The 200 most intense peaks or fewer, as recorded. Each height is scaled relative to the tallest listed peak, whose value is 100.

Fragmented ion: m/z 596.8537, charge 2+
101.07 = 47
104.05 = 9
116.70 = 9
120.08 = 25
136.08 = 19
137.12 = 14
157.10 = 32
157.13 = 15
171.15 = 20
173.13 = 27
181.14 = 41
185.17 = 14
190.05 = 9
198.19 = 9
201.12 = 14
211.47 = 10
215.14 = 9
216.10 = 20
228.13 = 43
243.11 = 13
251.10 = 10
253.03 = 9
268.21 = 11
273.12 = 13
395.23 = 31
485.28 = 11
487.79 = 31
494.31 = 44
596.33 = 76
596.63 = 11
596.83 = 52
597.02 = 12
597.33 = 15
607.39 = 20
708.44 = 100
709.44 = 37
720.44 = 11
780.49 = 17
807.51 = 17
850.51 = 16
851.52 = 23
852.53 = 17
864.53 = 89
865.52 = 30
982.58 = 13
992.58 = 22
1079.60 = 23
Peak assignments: imm Q = 101.07, int GV = 157.10, a(2) = 173.13, y(1) = 181.14, b(2) = 201.12, int TL = 215.14, int SQ = 216.10, int SQG = 273.12, y(3) = 395.23, b(5) = 485.28, y(9)-H2O++ = 487.79, y(4) = 494.31, y(5) = 607.39, y(6) = 708.44, y(6) M+1 = 709.44, y(7) = 807.51, y(8) = 864.53, y(9) = 992.58
Call: LSQGVTLVVDR(+6)
How sure: near certain
Next best: none close
PTMs: a heavy SILAC label on R11
Matched intensity: 52%
Cleavages seen: 8 of 10
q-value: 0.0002
From protein: Thymidylate kinase (DTYMK, P23919)
Position in protein: 87-97
Order taken from the database: L1-S2, V9-D10

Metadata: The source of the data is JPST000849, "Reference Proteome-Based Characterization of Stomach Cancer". Sample source (organism): Homo sapiens. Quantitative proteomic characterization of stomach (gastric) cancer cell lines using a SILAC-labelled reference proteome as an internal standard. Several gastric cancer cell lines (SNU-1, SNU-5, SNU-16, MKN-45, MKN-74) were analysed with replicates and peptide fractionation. Conditions of this sample: strain: SNU-1; material: cells; health: stomach cancer; fraction: fraction 7. Cleavage enzyme: trypsin. Measured on Q Exactive (HCD).